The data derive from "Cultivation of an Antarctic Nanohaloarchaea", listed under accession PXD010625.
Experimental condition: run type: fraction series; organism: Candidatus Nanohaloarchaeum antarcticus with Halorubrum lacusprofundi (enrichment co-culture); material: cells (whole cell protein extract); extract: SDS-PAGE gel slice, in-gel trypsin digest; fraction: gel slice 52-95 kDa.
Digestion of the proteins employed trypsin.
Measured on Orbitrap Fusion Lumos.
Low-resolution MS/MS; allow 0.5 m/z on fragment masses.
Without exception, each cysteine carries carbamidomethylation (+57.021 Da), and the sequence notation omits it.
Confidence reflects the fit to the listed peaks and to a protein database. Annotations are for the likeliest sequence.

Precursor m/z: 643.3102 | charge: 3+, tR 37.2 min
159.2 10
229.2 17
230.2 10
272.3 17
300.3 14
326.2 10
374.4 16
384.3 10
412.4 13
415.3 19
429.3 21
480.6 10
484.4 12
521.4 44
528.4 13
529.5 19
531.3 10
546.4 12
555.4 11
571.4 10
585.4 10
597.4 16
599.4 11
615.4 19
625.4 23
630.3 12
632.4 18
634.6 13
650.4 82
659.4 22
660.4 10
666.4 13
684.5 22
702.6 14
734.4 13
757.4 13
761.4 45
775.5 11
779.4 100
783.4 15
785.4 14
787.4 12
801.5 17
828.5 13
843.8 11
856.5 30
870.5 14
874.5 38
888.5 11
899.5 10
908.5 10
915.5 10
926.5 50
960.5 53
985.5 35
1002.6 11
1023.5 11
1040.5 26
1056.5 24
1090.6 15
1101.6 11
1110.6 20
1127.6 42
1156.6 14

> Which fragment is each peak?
{"y3 +QAR": 374.4, "y4 +F": 521.4, "y5 +E": 650.4, "y6 +E": 779.4, "y7 +F": 926.5, "y8 +N": 1040.5, "y9 +S": 1127.6, "b2 +WL": 300.3, "b3 +E": 429.3, "b4 +V": 528.4, "b5 +S": 615.4, "b7 +SV": 801.5, "b8 +S": 888.5, "b9 +N": 1002.6, "y2-NH3": 229.2, "y5-H2O": 632.4, "y6-H2O": 761.4, "y7-H2O": 908.5, "y8-NH3": 1023.5, "y9-NH3": 1110.6, "b5-H2O": 597.4, "b7-H2O": 783.4, "b8-H2O": 870.5, "a2": 272.3, "Imm-W": 159.2}

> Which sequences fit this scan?
WLEVSSVSNFEEFQAR
How sure: secure, 99%